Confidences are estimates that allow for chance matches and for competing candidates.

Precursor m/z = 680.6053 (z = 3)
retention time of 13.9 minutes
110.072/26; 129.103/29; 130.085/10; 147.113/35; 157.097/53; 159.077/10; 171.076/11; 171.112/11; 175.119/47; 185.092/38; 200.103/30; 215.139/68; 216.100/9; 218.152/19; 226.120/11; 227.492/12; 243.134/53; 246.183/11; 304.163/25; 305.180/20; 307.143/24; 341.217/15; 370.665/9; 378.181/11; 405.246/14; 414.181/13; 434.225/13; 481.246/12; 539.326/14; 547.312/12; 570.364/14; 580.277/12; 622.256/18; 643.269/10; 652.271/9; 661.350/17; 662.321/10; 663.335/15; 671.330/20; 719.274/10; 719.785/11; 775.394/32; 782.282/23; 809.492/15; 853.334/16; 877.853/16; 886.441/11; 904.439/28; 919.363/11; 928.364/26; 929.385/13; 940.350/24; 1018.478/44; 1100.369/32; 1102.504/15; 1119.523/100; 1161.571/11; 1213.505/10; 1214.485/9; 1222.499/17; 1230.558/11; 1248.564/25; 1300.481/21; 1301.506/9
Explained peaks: imm. H at 110.072; y1-H2O at 129.103; y1-NH3 at 130.085; y1 at 147.113; a2 at 157.097; b2 at 185.092; y2 at 307.143; b7^2 at 370.665; y3 at 378.181; b8^2 at 414.181; y5 at 622.256; y12^2 at 719.274; y6 at 782.282; y15^2 at 877.853; y16-H2O^2 at 919.363; y16^2 at 928.364; y8 at 940.350; y9 at 1100.369; y11 at 1300.481
Match: SPTSETHSIC[Carbamidomethyl]SAC[Carbamidomethyl]DEAC[Carbamidomethyl]K (99%)
Theoretical neutral mass: 2038.8030 Da
Error: -4.4 ppm
Backbone bonds with an ion: 12 of 17
Protein: Protein disulfide isomerase CRELD2 (CRELD2, Q2KIT5)
Protein positions: 184-201
Taxon: Bos taurus
Precursor neutral mass: 2038.794 Da
Residues the ladder does not order: S1-P2, S4-T6, S11-A12, D14-E15
Likely interfering peptide: IETNENNLESAK, charge 2, m/z 681.33; its peaks: y2 at 218.152; b2 at 243.134; y3 at 305.180; y4 at 434.225; y5 at 547.312; y6 at 661.350; y7 at 775.394; y8 at 904.439; y9 at 1018.478; y10 at 1119.523; y11 at 1248.564

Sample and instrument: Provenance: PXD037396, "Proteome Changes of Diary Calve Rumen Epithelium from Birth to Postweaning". Taxon: Bos taurus. Cleavage enzyme: trypsin. Instrument and fragmentation method: Q Exactive HF, HCD.